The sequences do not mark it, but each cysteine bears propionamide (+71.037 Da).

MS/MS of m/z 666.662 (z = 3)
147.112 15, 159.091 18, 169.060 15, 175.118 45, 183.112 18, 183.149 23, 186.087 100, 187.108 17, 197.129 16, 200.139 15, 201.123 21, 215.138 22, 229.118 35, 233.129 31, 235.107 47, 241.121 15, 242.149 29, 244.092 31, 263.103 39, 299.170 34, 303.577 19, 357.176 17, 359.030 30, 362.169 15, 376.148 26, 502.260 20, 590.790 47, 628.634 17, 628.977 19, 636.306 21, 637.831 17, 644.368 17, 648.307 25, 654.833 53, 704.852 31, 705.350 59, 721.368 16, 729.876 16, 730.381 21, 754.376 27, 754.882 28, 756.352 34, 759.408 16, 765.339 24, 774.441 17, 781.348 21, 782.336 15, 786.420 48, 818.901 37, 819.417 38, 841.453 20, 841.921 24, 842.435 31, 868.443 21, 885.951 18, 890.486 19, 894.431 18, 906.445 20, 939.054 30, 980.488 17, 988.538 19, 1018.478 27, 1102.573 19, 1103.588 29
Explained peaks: {"175.12": "y1 +R", "590.79": "y11++", "648.31": "y12++ +D", "704.85": "y13++ +L", "754.38": "y14++ +V", "818.90": "y15++ +E", "868.44": "y16++ +V", "263.10": "b2 +DF", "362.17": "b3 +V", "235.11": "a2", "754.88": "y14++ iso1"}
Putative peptide: DFVEVLDGSHDDAPLRGR [high]
PTMs: none
Molecular formula: C85H132N26O30
Theoretical neutral mass: 1996.9603 Da
Bonds covered: 7 of 17
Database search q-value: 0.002
Protein match: Cubilin (CUBN, F1MKV7)
Neutral mass: 1996.964 Da

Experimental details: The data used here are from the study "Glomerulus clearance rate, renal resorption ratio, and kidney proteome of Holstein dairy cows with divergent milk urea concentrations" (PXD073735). Sample origin: Bos taurus. Experimental condition: strain: German Holstein; material: kidney cortex and medulla; medium: total mixed ration, 15% crude protein. Proteolysis: trypsin. Run on Q Exactive HF.